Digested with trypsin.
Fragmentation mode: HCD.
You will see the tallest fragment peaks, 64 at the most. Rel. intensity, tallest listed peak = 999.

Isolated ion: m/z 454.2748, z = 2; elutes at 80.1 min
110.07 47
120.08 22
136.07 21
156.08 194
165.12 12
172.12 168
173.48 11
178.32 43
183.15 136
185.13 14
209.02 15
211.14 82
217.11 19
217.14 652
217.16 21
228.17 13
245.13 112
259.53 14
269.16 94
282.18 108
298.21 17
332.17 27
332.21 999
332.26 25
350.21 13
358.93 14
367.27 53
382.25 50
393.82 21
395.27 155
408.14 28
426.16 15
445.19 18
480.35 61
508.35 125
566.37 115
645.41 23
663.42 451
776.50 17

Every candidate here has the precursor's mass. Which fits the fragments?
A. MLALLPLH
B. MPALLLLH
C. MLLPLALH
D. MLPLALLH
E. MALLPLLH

MLPLALLH (D).

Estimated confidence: very high
Interpreted peaks:
332.21: y6^2+
217.14: a2
663.42: y6
156.08: y1
395.27: internal-LPLA
183.15: internal-LP-CO
508.35: internal-PLALL
566.37: y5
245.13: b2
282.18: internal-PLA
269.16: y2
211.14: internal-LP
382.25: y3
110.07: immonium H
776.50: y7
298.21: internal-LAL
185.13: internal-LA